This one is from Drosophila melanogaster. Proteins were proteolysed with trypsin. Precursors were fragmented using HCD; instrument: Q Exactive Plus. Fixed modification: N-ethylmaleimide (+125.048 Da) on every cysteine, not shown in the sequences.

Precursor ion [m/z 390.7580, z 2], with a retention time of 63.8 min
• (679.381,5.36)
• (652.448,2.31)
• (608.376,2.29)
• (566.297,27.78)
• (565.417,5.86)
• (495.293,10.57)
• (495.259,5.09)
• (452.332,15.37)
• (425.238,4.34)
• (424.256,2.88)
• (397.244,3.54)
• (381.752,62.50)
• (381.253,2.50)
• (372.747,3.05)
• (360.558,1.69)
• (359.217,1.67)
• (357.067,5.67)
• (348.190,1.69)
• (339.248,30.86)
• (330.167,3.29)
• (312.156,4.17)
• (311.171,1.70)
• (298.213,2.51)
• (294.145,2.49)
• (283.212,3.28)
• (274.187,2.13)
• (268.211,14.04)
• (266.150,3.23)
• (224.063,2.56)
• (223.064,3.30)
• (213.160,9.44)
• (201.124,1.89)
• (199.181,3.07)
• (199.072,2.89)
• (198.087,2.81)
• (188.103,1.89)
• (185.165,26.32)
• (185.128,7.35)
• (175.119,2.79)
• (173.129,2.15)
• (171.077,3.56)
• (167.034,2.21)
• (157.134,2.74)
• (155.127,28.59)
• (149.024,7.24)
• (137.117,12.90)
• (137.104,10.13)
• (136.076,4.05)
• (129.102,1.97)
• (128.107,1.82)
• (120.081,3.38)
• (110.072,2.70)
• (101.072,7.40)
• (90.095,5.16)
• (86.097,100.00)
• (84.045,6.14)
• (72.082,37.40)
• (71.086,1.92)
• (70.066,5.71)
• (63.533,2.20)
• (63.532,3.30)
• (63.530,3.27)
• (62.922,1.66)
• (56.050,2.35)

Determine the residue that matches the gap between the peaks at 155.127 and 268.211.
Difference 113.084, in line with leucine or isoleucine (L/I) (residue mass 113.084).

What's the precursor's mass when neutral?
The calculation (m/z − 1.00728) × 2 returns 779.501 Da.

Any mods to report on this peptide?
Yes. Modification(s): a heavy SILAC label on K7.

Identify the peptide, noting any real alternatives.
QSLLALK(+8.01) (99%)

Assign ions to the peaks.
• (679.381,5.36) [?]
• (652.448,2.31) [y(6)]
• (608.376,2.29) [b(6)-H2O]
• (566.297,27.78) [?]
• (565.417,5.86) [y(5)]
• (495.293,10.57) [b(5)-H2O]
• (495.259,5.09) [?]
• (452.332,15.37) [y(4)]
• (425.238,4.34) [b(4)-NH3]
• (424.256,2.88) [b(4)-H2O]
• (397.244,3.54) [?]
• (381.752,62.50) [prec-H2O²⁺]
• (381.253,2.50) [?]
• (372.747,3.05) [?]
• (360.558,1.69) [?]
• (359.217,1.67) [?]
• (357.067,5.67) [?]
• (348.190,1.69) [?]
• (339.248,30.86) [y(3)]
• (330.167,3.29) [?]
• (312.156,4.17) [b(3)-NH3]
• (311.171,1.70) [b(3)-H2O]
• (298.213,2.51) [internal LLA]
• (294.145,2.49) [?]
• (283.212,3.28) [y(5)²⁺]
• (274.187,2.13) [?]
• (268.211,14.04) [y(2)]
• (266.150,3.23) [?]
• (224.063,2.56) [?]
• (223.064,3.30) [?]
• (213.160,9.44) [?]
• (201.124,1.89) [internal SL]
• (199.181,3.07) [?]
• (199.072,2.89) [b(2)-NH3]
• (198.087,2.81) [b(2)-H2O]
• (188.103,1.89) [a(2)]
• (185.165,26.32) [?]
• (185.128,7.35) [internal LA]
• (175.119,2.79) [?]
• (173.129,2.15) [internal SL-CO]
• (171.077,3.56) [?]
• (167.034,2.21) [?]
• (157.134,2.74) [internal LA-CO]
• (155.127,28.59) [y(1)]
• (149.024,7.24) [?]
• (137.117,12.90) [y(1)-H2O]
• (137.104,10.13) [?]
• (136.076,4.05) [?]
• (129.102,1.97) [?]
• (128.107,1.82) [?]
• (120.081,3.38) [?]
• (110.072,2.70) [?]
• (101.072,7.40) [a(1)]
• (90.095,5.16) [?]
• (86.097,100.00) [imm(L/I)]
• (84.045,6.14) [imm(Q-NH3)]
• (72.082,37.40) [?]
• (71.086,1.92) [?]
• (70.066,5.71) [?]
• (63.533,2.20) [?]
• (63.532,3.30) [?]
• (63.530,3.27) [?]
• (62.922,1.66) [?]
• (56.050,2.35) [?]